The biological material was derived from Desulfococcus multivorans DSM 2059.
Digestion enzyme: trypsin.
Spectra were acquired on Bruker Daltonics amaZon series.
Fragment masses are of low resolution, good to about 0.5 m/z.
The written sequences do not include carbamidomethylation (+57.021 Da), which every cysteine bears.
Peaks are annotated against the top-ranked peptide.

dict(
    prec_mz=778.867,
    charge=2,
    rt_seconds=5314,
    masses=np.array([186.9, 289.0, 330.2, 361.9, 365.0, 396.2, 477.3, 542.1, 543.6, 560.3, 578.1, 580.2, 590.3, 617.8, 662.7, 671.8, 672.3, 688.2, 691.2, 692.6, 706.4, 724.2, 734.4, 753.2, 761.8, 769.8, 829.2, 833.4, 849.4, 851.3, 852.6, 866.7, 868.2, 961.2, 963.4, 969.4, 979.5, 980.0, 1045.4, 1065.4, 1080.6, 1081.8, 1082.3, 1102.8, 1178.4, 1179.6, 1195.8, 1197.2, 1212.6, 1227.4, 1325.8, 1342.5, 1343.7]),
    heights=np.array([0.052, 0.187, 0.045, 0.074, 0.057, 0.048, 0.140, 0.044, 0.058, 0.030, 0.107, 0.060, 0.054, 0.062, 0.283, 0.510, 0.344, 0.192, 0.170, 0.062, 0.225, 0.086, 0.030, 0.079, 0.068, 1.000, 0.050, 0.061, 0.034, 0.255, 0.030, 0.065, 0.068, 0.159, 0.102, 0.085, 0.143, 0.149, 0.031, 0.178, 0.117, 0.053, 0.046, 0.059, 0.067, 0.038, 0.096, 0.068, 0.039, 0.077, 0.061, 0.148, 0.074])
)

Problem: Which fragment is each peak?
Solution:
- 590.3: y6
- 691.2: y7
- 851.3: y8
- 979.5: y9
- 1227.4: y11
- 1342.5: y12
- 671.8: y12++
- 330.2: b3
- 578.1: b5
- 706.4: b6
- 1195.8: b10
- 833.4: y8-H2O
- 560.3: b5-H2O
- 688.2: b6-H2O
- 849.4: b7-NH3
- 1178.4: b10-NH3
- 477.3: y5 or b4
- 1080.6: y10 or b9
- 769.8: prec-H2O++

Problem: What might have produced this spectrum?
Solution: TIDFTQCTLDGSAK
Match confidence: 99%
Other possibilities: none in contention